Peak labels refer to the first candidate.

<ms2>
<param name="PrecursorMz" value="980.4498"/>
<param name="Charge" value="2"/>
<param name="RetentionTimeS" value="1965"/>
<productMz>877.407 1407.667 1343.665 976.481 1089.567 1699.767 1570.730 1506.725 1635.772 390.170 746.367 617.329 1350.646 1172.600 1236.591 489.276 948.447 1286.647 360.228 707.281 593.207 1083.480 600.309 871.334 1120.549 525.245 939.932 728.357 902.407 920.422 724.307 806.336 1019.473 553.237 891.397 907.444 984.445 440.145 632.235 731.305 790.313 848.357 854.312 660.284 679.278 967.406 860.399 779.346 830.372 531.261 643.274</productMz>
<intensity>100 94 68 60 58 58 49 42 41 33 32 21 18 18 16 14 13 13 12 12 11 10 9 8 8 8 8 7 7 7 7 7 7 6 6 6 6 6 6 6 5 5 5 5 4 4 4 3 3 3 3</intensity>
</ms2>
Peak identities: 360.228 [y3], 489.276 [y4], 617.329 [y5], 746.367 [y6], 877.407 [y7], 976.481 [y8], 1089.567 [y9], 1236.591 [y10], 1350.646 [y11], 1407.667 [y12], 1570.730 [y13], 1699.767 [y14], 390.170 [b3], 553.237 [b4], 724.307 [b6], 871.334 [b7], 1083.480 [b9], 600.309 [y5-17], 728.357 [y6-18], 860.399 [y7-17], 1172.600 [y10-64], 1286.647 [y11-64], 1343.665 [y12-64], 1506.725 [y13-64], 1635.772 [y14-64], 707.281 [b6-17], 854.312 [b7-17], 920.422 [b8-64], 967.406 [b8-17], 948.447 [parent-64^2]
Interpretation: LM[+15.9949]EYGNM[+15.9949]LVMEQENVK
Confidence: 0.99
Mods: oxidation on M2 and oxidation on M7; Mass error: +3.2 ppm; Explained intensity: 87%; Bonds covered: 12 of 15; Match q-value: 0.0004; Neutral mass: 1958.885 Da

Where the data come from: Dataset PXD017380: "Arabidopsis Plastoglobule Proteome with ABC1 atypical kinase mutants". This sample is of Arabidopsis thaliana origin. Experimental condition: strain: Col-0; time: 2.5 weeks growth; medium: soil, 16 hour photoperiod. Digestion enzyme: trypsin. Instrument | Q Exactive.